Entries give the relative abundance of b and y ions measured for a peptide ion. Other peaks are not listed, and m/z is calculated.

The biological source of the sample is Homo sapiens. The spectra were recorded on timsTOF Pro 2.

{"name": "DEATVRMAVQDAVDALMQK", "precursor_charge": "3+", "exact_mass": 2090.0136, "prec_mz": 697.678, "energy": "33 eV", "mz_array": [245.077,275.171,406.212,417.162,437.708,519.296,551.271,559.779,590.333,608.785,609.313,644.304,644.832,672.331,705.360,710.352,788.403,803.372,804.428,837.937,843.412,874.409,875.466,888.461,923.979,973.477,990.492,1101.536,1118.551,1216.563,1217.620,1287.600], "intensity_array": [771,382,480,759,514,325,839,788,434,645,702,931,320,628,999,611,856,394,731,605,497,622,382,594,685,948,765,342,714,519,325,559], "ion": ["b2","y2","y3","b4","b8²⁺","y4","b10²⁺","y10²⁺","y5","b11²⁺","y11²⁺","b12²⁺","y12²⁺","b6","y6","y13²⁺","y14²⁺","b7","y7","y15²⁺","b16²⁺","b8","y8","y16²⁺","y17²⁺","b9","y9","b10","y10","b11","y11","b12"]}

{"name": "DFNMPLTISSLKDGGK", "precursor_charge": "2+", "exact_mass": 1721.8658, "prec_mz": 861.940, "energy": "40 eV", "mz_array": [377.146,504.278,508.186,605.239,617.362,704.394,718.323,791.426,819.371,904.510,932.455,1005.557,1118.642,1215.694,1346.735], "intensity_array": [999,835,279,254,156,303,377,413,106,799,102,262,119,287,156], "ion": ["b3","y5","b4","b5","y6","y7","b6","y8","b7","y9","b8","y10","y11","y12","y13"]}

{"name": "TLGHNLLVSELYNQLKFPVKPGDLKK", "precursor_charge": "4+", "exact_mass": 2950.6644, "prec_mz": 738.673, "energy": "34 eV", "mz_array": [272.160,318.677,329.200,375.219,388.292,393.248,468.269,491.308,523.262,532.790,564.842,589.332,628.890,636.346,657.393,685.432,749.430,749.461,785.488,791.915,806.483,848.457,848.499,888.014,935.531,944.556,981.609,986.039,1009.078,1034.565,1052.594,1064.573,1084.099,1102.128,1128.678,1148.147,1177.658,1215.212,1256.772,1282.697,1340.763,1369.857], "intensity_array": [437,137,300,395,383,616,591,620,179,470,358,654,312,358,999,450,412,500,437,395,308,724,861,691,275,200,454,733,483,329,529,92,562,454,312,362,370,262,254,375,183,346], "ion": ["b3","b6²⁺","y6²⁺","b7²⁺","y3","y7²⁺","b9²⁺","y9²⁺","b5","b10²⁺","y10²⁺","b11²⁺","y11²⁺","b6","y6","y12²⁺","b7","y13²⁺","y7","b14²⁺","y14²⁺","b15²⁺","b8","y15²⁺","b9","y16²⁺","y9","b17²⁺","y17²⁺","b18²⁺","y18²⁺","b10","b19²⁺","y19²⁺","y10","b20²⁺","b11","y21²⁺","y11","b23²⁺","y23²⁺","y12"]}

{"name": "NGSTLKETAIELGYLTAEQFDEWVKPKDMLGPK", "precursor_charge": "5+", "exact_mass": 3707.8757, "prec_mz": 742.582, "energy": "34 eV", "mz_array": [207.639,301.187,414.271,451.733,473.235,507.294,508.275,545.312,572.796,601.330,629.338,657.849,739.380,831.421,845.437,846.446,885.486,902.458,909.466,973.988,1009.506,1010.515,1013.581,1015.542,1060.030,1112.650,1116.572,1144.584,1226.615,1314.690,1347.678], "intensity_array": [60,622,893,999,556,880,596,364,655,615,642,926,218,291,503,668,172,900,675,661,576,536,410,384,364,423,635,562,225,457,423], "ion": ["y4²⁺","y3","y4","b9²⁺","b5","y9²⁺","b10²⁺","y5","b11²⁺","b6","b12²⁺","b13²⁺","b14²⁺","b8","y14²⁺","b16²⁺","y8","b9","y15²⁺","y16²⁺","y17²⁺","b19²⁺","y9","b10","y18²⁺","y10","y19²⁺","b11","y21²⁺","b13","y23²⁺"]}